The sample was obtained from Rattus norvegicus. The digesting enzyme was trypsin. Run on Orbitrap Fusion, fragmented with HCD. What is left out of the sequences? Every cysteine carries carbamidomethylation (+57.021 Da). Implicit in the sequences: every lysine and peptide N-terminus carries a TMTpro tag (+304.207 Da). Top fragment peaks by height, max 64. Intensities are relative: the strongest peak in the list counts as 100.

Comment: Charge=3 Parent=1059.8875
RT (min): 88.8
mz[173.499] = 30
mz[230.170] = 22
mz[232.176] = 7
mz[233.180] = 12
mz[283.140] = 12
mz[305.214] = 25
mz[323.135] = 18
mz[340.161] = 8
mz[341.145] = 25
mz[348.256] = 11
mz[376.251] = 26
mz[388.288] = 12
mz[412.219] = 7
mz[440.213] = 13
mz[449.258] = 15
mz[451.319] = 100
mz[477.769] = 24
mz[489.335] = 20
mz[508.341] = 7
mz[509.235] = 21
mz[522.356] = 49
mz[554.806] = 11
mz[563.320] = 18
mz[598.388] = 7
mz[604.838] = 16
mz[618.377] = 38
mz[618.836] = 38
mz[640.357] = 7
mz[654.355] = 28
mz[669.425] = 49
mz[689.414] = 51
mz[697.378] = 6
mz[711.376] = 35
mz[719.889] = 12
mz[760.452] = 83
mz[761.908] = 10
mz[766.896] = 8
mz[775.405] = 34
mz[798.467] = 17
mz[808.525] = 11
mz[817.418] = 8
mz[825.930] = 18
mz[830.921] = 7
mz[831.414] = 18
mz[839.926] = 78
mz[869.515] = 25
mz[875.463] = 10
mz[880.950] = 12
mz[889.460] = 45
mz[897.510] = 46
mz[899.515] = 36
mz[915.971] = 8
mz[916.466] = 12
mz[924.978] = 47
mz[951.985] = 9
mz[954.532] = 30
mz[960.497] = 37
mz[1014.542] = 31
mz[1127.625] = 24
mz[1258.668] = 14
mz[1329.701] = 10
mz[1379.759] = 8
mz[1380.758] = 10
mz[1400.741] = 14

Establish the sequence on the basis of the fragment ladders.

Converting the precursor at m/z 1059.8875 (3+) to neutral mass gives 3176.641 Da.

y ions in order from the C-terminus, measured from water plus a proton (19.018):
y1 451.319: +432.301 = K(+304.21)
y2 522.356: +71.037 = A
y3 669.425: +147.069 = F
y4 798.467: +129.042 = E
y5 899.515: +101.048 = T
y6 1014.542: +115.027 = D
y7 1127.625: +113.083 = L/I
y8 1258.668: +131.043 = M
y9 1329.701: +71.033 = A
y10 1400.741: +71.040 = A
The whole peptide (MH+) lies 1776.91 above the last y ion, matching a gap, not read here

Reading the b ions from the N-terminus, with a proton (1.007) as the start:
b1 376.251: +375.244 = A with the terminal +304.21
b2 489.335: +113.084 = L/I
b3 618.377: +129.042 = E
b4 689.414: +71.037 = A
b5 760.452: +71.038 = A
b6 897.510: +137.058 = H
b7 954.532: +57.022 = G

The complement of y 1400.741 lies 823.38 from b 954.532: a gap, not read here

These singly charged ions give only part of the sequence: ALEAAHG[823.38]AAMLDTEFAK. Mass does not tell L from I, so L stands for either.

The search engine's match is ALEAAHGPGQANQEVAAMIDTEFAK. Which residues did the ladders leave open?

- PGQANQEV: calculated 823.382, observed 823.38
Calculated mass 3176.642 Da; observed 3176.641 Da.

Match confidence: 99%
Peak assignments: 283.14 [internal PGQ], 305.21 [cleaved tag], 340.16 [internal GPGQ], 348.26 [a1], 376.25 [b1], 449.26 [b6++], 451.32 [y1], 477.77 [b7++], 489.34 [b2], 522.36 [y2], 554.81 [b9++], 618.38 [b3], 618.84 [b10++], 654.36 [b11++], 669.43 [y3], 689.41 [b4], 711.38 [b12++], 760.45 [b5], 766.90 [b13-NH3++], 775.41 [b13++], 798.47 [y4], 830.92 [b14-H2O++], 831.41 [b14-NH3++], 839.93 [b14++], 869.52 [a6], 880.95 [b15-NH3++], 889.46 [b15++], 897.51 [b6], 899.52 [y5], 915.97 [b16-H2O++], 916.47 [b16-NH3++], 924.98 [b16++], 951.99 [b17-NH3++], 954.53 [b7], 960.50 [b17++], 1014.54 [y6], 1127.63 [y7], 1258.67 [y8], 1329.70 [y9], 1400.74 [y10]